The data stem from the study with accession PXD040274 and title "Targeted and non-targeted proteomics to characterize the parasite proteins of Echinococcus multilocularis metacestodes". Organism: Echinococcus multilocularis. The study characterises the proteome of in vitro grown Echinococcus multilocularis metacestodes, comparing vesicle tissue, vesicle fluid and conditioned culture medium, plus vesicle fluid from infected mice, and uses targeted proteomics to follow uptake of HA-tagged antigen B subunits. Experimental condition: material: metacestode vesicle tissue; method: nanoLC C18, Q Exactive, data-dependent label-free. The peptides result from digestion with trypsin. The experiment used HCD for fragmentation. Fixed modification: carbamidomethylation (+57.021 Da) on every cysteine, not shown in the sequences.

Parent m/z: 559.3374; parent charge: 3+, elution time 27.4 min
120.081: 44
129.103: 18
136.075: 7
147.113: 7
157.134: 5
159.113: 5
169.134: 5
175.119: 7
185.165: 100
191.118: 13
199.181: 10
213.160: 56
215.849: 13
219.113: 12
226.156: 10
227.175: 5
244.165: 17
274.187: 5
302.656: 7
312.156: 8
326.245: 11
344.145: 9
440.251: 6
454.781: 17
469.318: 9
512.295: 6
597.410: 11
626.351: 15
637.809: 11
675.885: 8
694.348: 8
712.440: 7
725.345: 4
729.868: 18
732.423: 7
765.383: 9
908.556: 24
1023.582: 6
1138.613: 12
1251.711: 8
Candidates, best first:
- VILVIDDPVDKPKPK (almost certain, 99%)
Mods: none; Chemical formula: C78H134N18O22; Error: -1.0 ppm; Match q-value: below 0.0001; Source protein: Synaptotagmin 2 (EmuJ_001009500, A0A068YJD2); Protein positions: 140-154; Taxon: Echinococcus multilocularis; Measured neutral mass: 1674.990 Da
Annotation:
  129.103 y1-H2O+
  147.113 y1+
  185.165 a2+
  199.181 int IL-CO
  213.160 b2+
  226.156 y2-H2O+
  227.175 int IL
  244.165 y2+
  312.156 int DPV
  326.245 b3+
  344.145 int IDD
  440.251 int PVDK
  454.781 y8++
  469.318 y4+
  512.295 y9++
  597.410 y5+
  626.351 y11++
  675.885 y12++
  712.440 y6+
  732.423 y13++
  908.556 y8+
  1023.582 y9+
  1138.613 y10+